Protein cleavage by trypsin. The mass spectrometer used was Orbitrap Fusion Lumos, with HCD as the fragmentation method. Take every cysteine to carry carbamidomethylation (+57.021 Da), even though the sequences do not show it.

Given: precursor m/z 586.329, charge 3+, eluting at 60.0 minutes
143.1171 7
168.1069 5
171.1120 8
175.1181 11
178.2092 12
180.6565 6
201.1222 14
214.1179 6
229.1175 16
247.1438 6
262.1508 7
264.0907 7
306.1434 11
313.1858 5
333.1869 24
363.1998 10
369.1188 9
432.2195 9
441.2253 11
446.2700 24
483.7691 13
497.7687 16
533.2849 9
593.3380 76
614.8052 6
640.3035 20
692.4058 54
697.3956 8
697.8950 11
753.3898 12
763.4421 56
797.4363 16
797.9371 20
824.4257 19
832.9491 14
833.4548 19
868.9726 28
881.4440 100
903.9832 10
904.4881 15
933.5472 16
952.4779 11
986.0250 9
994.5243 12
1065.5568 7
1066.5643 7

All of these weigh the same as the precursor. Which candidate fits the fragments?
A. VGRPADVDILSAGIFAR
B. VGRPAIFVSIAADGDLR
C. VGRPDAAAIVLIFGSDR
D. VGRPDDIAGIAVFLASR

D
Ion types: b and y; matched: 1 for A, 1 for B, 1 for C and 17 for D.

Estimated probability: 0.99
Peak labels:
ion	m/z
internal GI-CO	143.1171
internal GI	171.1120
y1	175.1181
internal DI-CO	201.1222
internal DI	229.1175
internal VF	247.1438
y2	262.1508
internal AGIA	313.1858
y3	333.1869
b9-H2O++	432.2195
b9++	441.2253
y4	446.2700
b10++	497.7687
b11++	533.2849
y5	593.3380
b6	640.3035
y6	692.4058
b7	753.3898
y7	763.4421
b8	824.4257
b9	881.4440
y9	933.5472
b10	994.5243
b11	1065.5568
b11 isotope	1066.5643